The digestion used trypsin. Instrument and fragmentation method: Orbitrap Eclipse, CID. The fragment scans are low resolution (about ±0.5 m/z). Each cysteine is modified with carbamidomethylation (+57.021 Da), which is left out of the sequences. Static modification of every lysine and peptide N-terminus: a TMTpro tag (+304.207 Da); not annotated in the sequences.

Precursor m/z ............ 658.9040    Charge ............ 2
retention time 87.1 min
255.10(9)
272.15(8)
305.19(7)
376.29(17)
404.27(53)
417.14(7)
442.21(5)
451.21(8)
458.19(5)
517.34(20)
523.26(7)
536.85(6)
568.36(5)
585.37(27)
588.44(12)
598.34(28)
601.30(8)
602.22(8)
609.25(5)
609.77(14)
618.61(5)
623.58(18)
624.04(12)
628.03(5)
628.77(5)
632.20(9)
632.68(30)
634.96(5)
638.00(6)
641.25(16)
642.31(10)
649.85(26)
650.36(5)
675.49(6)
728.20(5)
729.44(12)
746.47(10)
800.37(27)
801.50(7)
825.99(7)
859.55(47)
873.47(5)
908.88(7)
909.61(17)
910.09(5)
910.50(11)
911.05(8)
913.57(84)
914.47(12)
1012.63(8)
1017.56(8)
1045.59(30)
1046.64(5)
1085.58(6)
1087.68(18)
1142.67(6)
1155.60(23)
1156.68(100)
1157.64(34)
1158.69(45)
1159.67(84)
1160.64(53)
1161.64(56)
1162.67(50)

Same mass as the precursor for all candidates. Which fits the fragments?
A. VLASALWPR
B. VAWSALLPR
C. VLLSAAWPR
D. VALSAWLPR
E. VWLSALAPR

A - VLASALWPR. How many b and y ions does each candidate match? 14 for A, 5 for B, 9 for C, 10 for D and 5 for E.

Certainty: 0.99
Fragment ions: 255.10 (y2-NH3), 272.15 (y2), 376.29 (a1), 404.27 (b1), 458.19 (y3), 517.34 (b2), 588.44 (b3), 642.31 (y5), 649.85 (parent-H2O(2+)), 675.49 (b4), 729.44 (y6), 746.47 (b5), 800.37 (y7), 801.50 (y7 iso1), 859.55 (b6), 913.57 (y8), 914.47 (y8 iso1), 1017.56 (a7), 1045.59 (b7), 1046.64 (b7 iso1), 1142.67 (b8)